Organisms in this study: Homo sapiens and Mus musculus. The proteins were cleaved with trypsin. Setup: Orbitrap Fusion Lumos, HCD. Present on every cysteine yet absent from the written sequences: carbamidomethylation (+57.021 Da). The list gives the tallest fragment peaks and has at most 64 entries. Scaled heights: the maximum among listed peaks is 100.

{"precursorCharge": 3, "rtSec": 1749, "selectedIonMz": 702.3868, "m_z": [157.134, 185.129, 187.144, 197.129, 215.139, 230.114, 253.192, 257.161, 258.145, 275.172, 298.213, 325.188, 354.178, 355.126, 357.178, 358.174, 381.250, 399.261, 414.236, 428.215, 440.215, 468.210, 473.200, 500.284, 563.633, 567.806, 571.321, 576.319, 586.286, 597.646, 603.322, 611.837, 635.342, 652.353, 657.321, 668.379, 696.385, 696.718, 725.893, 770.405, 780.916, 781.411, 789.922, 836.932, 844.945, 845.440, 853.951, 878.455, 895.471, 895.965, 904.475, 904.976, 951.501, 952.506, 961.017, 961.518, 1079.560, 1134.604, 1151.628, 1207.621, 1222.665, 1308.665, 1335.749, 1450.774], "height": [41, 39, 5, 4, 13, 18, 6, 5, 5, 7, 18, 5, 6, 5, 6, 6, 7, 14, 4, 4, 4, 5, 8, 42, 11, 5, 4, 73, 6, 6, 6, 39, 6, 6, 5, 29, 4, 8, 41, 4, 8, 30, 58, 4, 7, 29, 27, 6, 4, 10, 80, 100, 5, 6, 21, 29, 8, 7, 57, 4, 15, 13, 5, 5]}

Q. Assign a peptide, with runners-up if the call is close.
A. ALITQQDLAPQQRAAPQQK
P(correct): 99%

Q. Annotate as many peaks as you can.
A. 275.172 (y2); 500.284 (y4); 571.321 (y5); 1151.628 (y10); 576.319 (y10 2+); 1222.665 (y11); 611.837 (y11 2+); 1335.749 (y12); 668.379 (y12 2+); 1450.774 (y13); 725.893 (y13 2+); 789.922 (y14 2+); 853.951 (y15 2+); 904.475 (y16 2+); 961.017 (y17 2+); 185.129 (b2); 298.213 (b3); 399.261 (b4); 770.405 (b7); 257.161 (y2-H2O); 258.145 (y2-NH3); 1134.604 (y10-NH3); 567.806 (y10-NH3 2+); 603.322 (y11-NH3 2+); 780.916 (y14-H2O 2+); 781.411 (y14-NH3 2+); 844.945 (y15-H2O 2+); 845.440 (y15-NH3 2+); 895.471 (y16-H2O 2+); 895.965 (y16-NH3 2+); 952.506 (y17-NH3 2+); 381.250 (b4-H2O); 157.134 (a2); 696.385 (p-H2O 3+); 696.718 (p-NH3 3+); 187.144 (IT-CO internal); 197.129 (IT-H2O internal); 215.139 (IT internal); 230.114 (TQ internal); 354.178 (PQQ internal); 357.178 (QDL internal); 358.174 (TQQ internal); 428.215 (QDLA internal); 473.200 (TQQD internal); 652.353 (PQQRAA internal); 904.976 (y16 2+ isotope); 961.518 (y17 2+ isotope)